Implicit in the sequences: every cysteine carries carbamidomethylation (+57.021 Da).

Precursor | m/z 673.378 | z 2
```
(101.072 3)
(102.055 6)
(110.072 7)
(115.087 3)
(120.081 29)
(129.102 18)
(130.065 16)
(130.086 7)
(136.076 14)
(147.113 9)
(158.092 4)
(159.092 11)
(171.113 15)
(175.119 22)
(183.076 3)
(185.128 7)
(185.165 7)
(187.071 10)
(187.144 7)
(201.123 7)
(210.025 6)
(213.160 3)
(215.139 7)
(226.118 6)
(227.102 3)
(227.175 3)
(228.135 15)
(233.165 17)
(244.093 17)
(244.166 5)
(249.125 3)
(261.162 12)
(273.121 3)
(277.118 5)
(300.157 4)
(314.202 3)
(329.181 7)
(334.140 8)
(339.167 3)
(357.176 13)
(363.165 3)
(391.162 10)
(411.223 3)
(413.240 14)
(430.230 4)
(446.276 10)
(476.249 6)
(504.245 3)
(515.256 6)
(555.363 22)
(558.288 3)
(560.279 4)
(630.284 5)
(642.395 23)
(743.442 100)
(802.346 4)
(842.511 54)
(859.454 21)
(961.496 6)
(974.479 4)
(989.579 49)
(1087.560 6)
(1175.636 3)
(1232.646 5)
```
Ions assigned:
- immonium E, 102.055
- immonium F, 120.081
- y1-17, 158.092
- b2, 171.113
- y1, 175.119
- int AL, 185.128
- int GE, 187.071
- int VT, 201.123
- b3, 228.135
- int GGE, 244.093
- int EF-28, 249.125
- int EF, 277.118
- a4, 329.181
- int GEF, 334.140
- b4-18, 339.167
- b4, 357.176
- int GGEF, 391.162
- y8-17^2, 413.240
- a5, 476.249
- b5, 504.245
- y5, 555.363
- y6, 642.395
- y7, 743.442
- y8, 842.511
- y9, 989.579
- y11, 1175.636
First choice: LGGEFVTSPVALR (confident, 99%)
Calculated mass: 1344.7402 Da
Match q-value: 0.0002
Residues whose order the peaks leave open: L1-G2, P9-L12

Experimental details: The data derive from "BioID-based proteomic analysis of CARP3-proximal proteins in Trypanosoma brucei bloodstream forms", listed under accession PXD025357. organism=Trypanosoma brucei. The sample: material: cells; time: bloodstream form. Enzyme: trypsin. Instrument for these spectra: Q Exactive. Multiply charged fragments may be listed at their singly charged m/z, since the data were charge-deconvoluted.